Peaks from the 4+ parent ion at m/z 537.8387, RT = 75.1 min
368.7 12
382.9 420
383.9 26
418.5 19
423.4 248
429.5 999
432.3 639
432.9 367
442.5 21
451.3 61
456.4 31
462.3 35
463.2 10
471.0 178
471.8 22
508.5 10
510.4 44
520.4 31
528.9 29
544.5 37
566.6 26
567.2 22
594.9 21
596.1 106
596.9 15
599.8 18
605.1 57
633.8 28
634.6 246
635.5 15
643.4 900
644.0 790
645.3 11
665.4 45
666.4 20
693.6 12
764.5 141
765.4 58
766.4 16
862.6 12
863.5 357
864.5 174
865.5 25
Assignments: y1 451.3, y3 2+ 471.0, y4 2+ 544.5, y5 2+ 594.9, y6 2+ 643.4, y6 3+ 429.5, b3 665.4, b4 764.5, b4 2+ 382.9, b5 863.5, b5 2+ 432.3, b8 2+ 605.1, y6-H2O 2+ 634.6, b8-H2O 2+ 596.1, b5-H2O 2+ or y6-H2O 3+ 423.4, b3 isotope 666.4, b4 isotope 765.4, b5 isotope 864.5
Sequences that fit:
1. [TMTpro]-FVNVVPTFGK[TMTpro]K[TMTpro]	99%
Modifications: a TMTpro tag on the N-terminus, a TMTpro tag on K10 and a TMTpro tag on K11
Elemental formula: C84[13C]21H169N17[15N]6O23
Monoisotopic mass: 2147.3288 Da
Mass error: -1.5 ppm
Bond coverage: 7 of 10
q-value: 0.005
Taxon: Homo sapiens
Order not shown by the fragments: F1-N3, G9-K10

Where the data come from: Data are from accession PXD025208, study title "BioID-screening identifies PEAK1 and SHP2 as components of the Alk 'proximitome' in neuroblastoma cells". The analysed material came from Homo sapiens. The study used BioID proximity labelling to identify proteins near the receptor tyrosine kinase ALK in neuroblastoma cells. Cells expressing inducible ALK-BirA* fusions were stimulated with ALKAL ligands with or without the ALK inhibitor lorlatinib. Biotinylated proteins were pulled down and quantified by TMT multiplexing. The digest was prepared with trypsin. Recorded with CID fragmentation (instrument: Orbitrap Fusion Lumos). Fragment tolerance: 0.5 m/z.